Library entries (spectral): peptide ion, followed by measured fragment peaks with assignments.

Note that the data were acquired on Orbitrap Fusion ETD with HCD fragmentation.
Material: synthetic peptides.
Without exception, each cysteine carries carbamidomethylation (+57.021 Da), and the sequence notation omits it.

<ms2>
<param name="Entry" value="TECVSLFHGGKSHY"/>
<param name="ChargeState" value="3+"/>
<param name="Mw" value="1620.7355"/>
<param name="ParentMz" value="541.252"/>
<masses>1132.546 932.437 785.373 760.854 751.850 696.329 687.328 648.309 616.313 614.803 606.282 605.792 566.782 535.594 532.267 531.768 523.278 485.250 476.244 466.724 464.552 432.213 393.187 319.142 279.136 232.111 231.096 203.102 201.123 185.092 183.149 173.129 169.098 147.113 140.070 136.076 133.043 129.102 120.081 110.071</masses>
<heights>132 50 149 127 61 999 119 153 273 58 43 168 422 48 161 43 111 101 107 50 46 53 48 48 52 143 237 429 59 111 44 43 45 134 97 182 132 184 213 202</heights>
<ann>"y10" "y8" "y7" "y13^2" "y13-H2O^2" "y12^2" "y12-H2O^2" "y6" "y11^2" "" "" "" "y10^2" "" "" "" "y9^2" "int(SLFH)" "" "y8^2" "y12^3" "" "y7^2" "y2" "" "" "b2" "a2" "int(SL)" "" "" "int(SL-CO)" "" "" "" "immonium Y" "immonium C(cam)" "" "immonium F" "immonium H"</ann>
</ms2>
Match confidence: 99%

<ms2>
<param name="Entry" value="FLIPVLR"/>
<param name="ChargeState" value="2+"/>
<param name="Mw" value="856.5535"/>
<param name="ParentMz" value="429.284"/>
<masses>710.492 597.407 580.381 484.324 467.297 466.313 401.060 387.271 386.914 368.903 350.892 332.883 310.212 299.207 288.203 271.176 261.159 242.665 233.164 211.144 199.180 197.128 183.149 175.119 169.134 120.081 110.071</masses>
<heights>56 385 11 999 51 11 12 28 15 231 61 29 21 17 17 31 417 118 503 16 18 29 16 65 18 232 11</heights>
<ann>"y6" "y5" "y5-NH3" "y4" "y4-NH3" "y4-H2O" "" "y3" "" "" "" "" "int(IPV)" "y5^2" "y2" "y2-NH3" "b2" "y4^2" "a2" "int(IP)" "" "int(PV)" "int(IP-CO)" "y1" "int(PV-CO)" "immonium F" ""</ann>
</ms2>
Match confidence: 99%